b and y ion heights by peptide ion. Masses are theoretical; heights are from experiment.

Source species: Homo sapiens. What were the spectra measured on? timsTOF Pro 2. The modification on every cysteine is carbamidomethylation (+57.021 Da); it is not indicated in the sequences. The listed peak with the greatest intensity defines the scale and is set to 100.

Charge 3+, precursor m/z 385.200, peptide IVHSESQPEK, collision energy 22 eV
(350.219,65%) [b3]
(373.208,84%) [y3]
(391.196,90%) [b7++]
(437.251,68%) [b4]
(471.220,75%) [y8++]
(501.267,52%) [y4]
(520.754,100%) [y9++]
(566.293,11%) [b5]
(588.299,28%) [y5]
(653.325,37%) [b6]
(804.373,62%) [y7]

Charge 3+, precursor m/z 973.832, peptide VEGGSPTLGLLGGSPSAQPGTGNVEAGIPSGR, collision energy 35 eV
(416.225,77%) [y4]
(529.309,56%) [y5]
(586.331,12%) [y6]
(656.336,59%) [y14++]
(657.368,38%) [y7]
(720.365,52%) [y15++]
(755.884,100%) [y16++]
(786.410,25%) [y8]
(847.926,86%) [y18++]
(885.479,29%) [y9]
(919.953,56%) [y20++]
(948.464,32%) [y21++]
(1005.006,54%) [y22++]
(1024.567,35%) [b11]
(1197.125,33%) [y26++]
(1225.642,29%) [b14]
(1245.651,39%) [y27++]
(1311.665,12%) [y14]
(1608.823,23%) [b18]

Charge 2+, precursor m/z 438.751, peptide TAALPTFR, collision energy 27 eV
(244.129,38%) [b3]
(322.187,30%) [y2]
(520.288,100%) [y4]
(555.314,29%) [b6]
(633.372,57%) [y5]
(704.409,48%) [y6]
(775.446,41%) [y7]

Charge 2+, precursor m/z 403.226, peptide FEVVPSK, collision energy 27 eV
(234.145,37%) [y2]
(277.118,5%) [b2]
(331.198,100%) [y3]
(376.187,37%) [b3]
(430.266,29%) [y4]
(475.255,24%) [b4]
(529.334,30%) [y5]
(658.377,33%) [y6]

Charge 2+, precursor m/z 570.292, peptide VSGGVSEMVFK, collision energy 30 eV
(244.129,5%) [b3]
(294.181,16%) [y2]
(301.151,24%) [b4]
(393.250,7%) [y3]
(400.219,8%) [b5]
(487.251,7%) [b6]
(524.290,5%) [y4]
(616.294,9%) [b7]
(653.333,8%) [y5]
(740.365,85%) [y6]
(747.334,12%) [b8]
(839.433,19%) [y7]
(846.403,6%) [b9]
(896.455,17%) [y8]
(953.476,100%) [y9]
(993.471,4%) [b10]
(1040.508,70%) [y10]

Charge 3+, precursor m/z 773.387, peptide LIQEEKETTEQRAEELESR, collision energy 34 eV
(262.151,85%) [y2]
(504.278,49%) [y4]
(559.283,81%) [y9++]
(613.319,55%) [b5]
(724.852,83%) [y12++]
(789.374,69%) [y13++]
(853.421,14%) [y14++]
(917.943,83%) [y15++]
(982.464,100%) [y16++]
(1046.493,78%) [y17++]
(1072.521,47%) [b18++]
(1201.595,30%) [b10]

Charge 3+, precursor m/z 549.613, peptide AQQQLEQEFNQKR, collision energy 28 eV
(303.214,14%) [y2]
(328.162,27%) [b3]
(346.696,41%) [y5++]
(411.217,48%) [y6++]
(431.272,15%) [y3]
(456.220,39%) [b4]
(475.246,19%) [y7++]
(539.767,47%) [y8++]
(545.315,40%) [y4]
(569.304,20%) [b5]
(596.309,66%) [y9++]
(660.339,43%) [y10++]
(692.384,65%) [y5]
(698.347,13%) [b6]
(724.368,100%) [y11++]
(788.397,32%) [y12++]
(821.426,48%) [y6]
(949.485,58%) [y7]
(955.448,11%) [b8]
(1078.528,20%) [y8]
(1191.612,37%) [y9]
(1319.670,10%) [y10]

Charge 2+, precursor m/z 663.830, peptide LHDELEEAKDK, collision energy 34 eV
(608.304,50%) [b5]
(719.357,100%) [y6]
(866.389,95%) [b7]
(961.484,89%) [y8]
(1065.521,93%) [b9]
(1076.511,93%) [y9]

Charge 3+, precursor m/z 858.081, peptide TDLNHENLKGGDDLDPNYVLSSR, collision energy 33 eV
(349.183,34%) [y3]
(462.267,17%) [y4]
(468.251,17%) [y8++]
(561.336,25%) [y5]
(581.268,37%) [b5]
(647.805,34%) [b12++]
(705.318,79%) [b13++]
(710.310,65%) [b6]
(724.399,24%) [y6]
(754.355,44%) [y14++]
(818.402,41%) [y15++]
(819.374,100%) [b15++]
(824.353,19%) [b7]
(838.442,37%) [y7]
(931.966,30%) [y17++]
(935.495,37%) [y8]
(937.437,35%) [b8]
(1006.453,28%) [b18++]
(1050.521,28%) [y9]
(1065.532,25%) [b9]
(1122.038,13%) [y20++]
(1122.554,37%) [b10]
(1163.605,35%) [y10]
(1278.632,15%) [y11]

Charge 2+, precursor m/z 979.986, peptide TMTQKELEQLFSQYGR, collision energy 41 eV
(395.204,48%) [y3]
(523.262,93%) [y4]
(590.297,57%) [b5]
(610.294,33%) [y5]
(719.339,53%) [b6]
(757.363,76%) [y6]
(832.423,15%) [b7]
(961.466,45%) [b8]
(998.505,100%) [y8]
(1127.548,52%) [y9]
(1202.609,26%) [b10]
(1240.632,28%) [y10]
(1369.675,45%) [y11]

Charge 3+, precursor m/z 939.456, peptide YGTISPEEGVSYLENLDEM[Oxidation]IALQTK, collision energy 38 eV
(376.219,81%) [y3]
(435.224,69%) [b4]
(489.303,81%) [y4]
(522.256,42%) [b5]
(560.340,100%) [y5]
(619.309,44%) [b6]
(877.394,46%) [b8]
(941.977,50%) [y16++]
(1033.484,59%) [b10]
(1120.516,79%) [b11]
(1283.579,63%) [b12]
(1396.663,92%) [b13]

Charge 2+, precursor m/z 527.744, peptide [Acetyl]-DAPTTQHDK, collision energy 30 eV
(326.135,61%) [b3]
(527.257,62%) [y4]
(628.305,22%) [y5]
(656.289,54%) [b6]
(729.353,100%) [y6]
(897.442,35%) [y8]

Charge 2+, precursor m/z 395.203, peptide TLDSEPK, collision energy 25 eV
(244.166,32%) [y2]
(330.166,16%) [b3]
(417.198,11%) [b4]
(460.240,34%) [y4]
(546.241,13%) [b5]
(575.267,100%) [y5]
(688.351,46%) [y6]